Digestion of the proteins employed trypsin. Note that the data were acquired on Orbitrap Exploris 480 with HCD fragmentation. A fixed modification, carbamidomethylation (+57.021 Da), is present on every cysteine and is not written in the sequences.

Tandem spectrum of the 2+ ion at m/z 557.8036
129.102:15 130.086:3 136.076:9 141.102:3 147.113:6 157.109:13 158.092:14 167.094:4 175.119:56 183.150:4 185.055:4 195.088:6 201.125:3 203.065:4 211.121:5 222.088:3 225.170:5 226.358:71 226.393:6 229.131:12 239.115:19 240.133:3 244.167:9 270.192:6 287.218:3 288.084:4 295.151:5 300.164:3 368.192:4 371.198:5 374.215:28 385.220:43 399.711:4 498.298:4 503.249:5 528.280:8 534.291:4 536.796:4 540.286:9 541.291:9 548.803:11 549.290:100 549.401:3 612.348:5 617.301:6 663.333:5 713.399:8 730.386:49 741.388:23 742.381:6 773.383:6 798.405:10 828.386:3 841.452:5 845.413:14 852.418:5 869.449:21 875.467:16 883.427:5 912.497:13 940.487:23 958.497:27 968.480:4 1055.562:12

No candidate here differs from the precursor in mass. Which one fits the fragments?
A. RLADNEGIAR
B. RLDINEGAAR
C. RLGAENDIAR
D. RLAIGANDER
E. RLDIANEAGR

B, i.e. RLDINEGAAR.

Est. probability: 99%
Peak annotations:
ion	m/z
y1-H2O	157.109
y1-NH3	158.092
y1	175.119
y2-NH3	229.131
b2	270.192
y3-NH3	300.164
b3-NH3	368.192
b6^2	371.198
y4	374.215
b3	385.220
b7^2	399.711
precursor-H2O^2	548.803
precursor-NH3^2	549.290
b5	612.348
y6	617.301
a6	713.399
y7	730.386
b6	741.388
b7	798.405
y8-NH3	828.386
a8	841.452
y8	845.413
b8-NH3	852.418
b8	869.449
a9	912.497
b9	940.487
y9	958.497